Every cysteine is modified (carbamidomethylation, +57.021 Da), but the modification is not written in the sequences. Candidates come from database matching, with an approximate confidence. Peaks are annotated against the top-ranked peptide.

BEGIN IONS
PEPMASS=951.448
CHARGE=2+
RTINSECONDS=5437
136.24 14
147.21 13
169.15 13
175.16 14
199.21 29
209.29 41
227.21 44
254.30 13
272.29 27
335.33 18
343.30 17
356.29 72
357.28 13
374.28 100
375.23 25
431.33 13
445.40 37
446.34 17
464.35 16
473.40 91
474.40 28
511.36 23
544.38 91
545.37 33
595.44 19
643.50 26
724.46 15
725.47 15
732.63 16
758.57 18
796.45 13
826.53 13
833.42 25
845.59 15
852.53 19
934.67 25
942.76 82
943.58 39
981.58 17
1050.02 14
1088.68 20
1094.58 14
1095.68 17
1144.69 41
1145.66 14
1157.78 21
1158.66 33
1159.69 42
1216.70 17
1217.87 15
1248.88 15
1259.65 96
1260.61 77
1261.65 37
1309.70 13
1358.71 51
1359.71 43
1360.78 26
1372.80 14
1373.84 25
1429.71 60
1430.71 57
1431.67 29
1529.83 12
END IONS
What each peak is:
  147.21 y1 +K
  335.33 y3 +TS
  464.35 y4 +E
  595.44 y5 +M
  724.46 y6 +E
  852.53 y7 +Q
  981.58 y8 +E
  1144.69 y9 +Y
  1259.65 y10 +D
  1358.71 y11 +V
  1429.71 y12 +A
  227.21 b2 +(+26)-LS
  374.28 b3 +F
  473.40 b4 +V
  544.38 b5 +A
  643.50 b6 +V
  758.57 b7 +D
  209.29 b2-H2O
  356.29 b3-H2O
  199.21 a2
  445.40 a4
  942.76 parent-H2O++
  136.24 immonium Y
  357.28 b3-H2O M+1
  375.23 b3 M+1
  474.40 b4 M+1
  545.37 b5 M+1
  1145.66 y9 M+1
  1260.61 y10 M+1
  1359.71 y11 M+1
  1430.71 y12 M+1
Possible sequences: {"(+26)-LSFVAVDYEQEMETSK": "fairly confident"}
Modifications: an acetaldehyde adduct on the N-terminus | Intensity explained: 66% | Backbone bonds with an ion: 13 of 15 | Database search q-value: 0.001 | Measured neutral mass: 1900.881 Da | Order not shown by the fragments: L1-S2, T14-S15

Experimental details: Sample species: Arabidopsis thaliana. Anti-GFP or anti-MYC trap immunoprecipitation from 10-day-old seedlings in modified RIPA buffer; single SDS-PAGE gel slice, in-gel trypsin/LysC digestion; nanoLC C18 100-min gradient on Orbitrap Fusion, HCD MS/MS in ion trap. Conditions of this sample: material: seedlings; time: 10 days old. Peptides were generated by digestion with trypsin. The measurements were made on Orbitrap Fusion. MS2 resolution: low (0.5 m/z tolerance).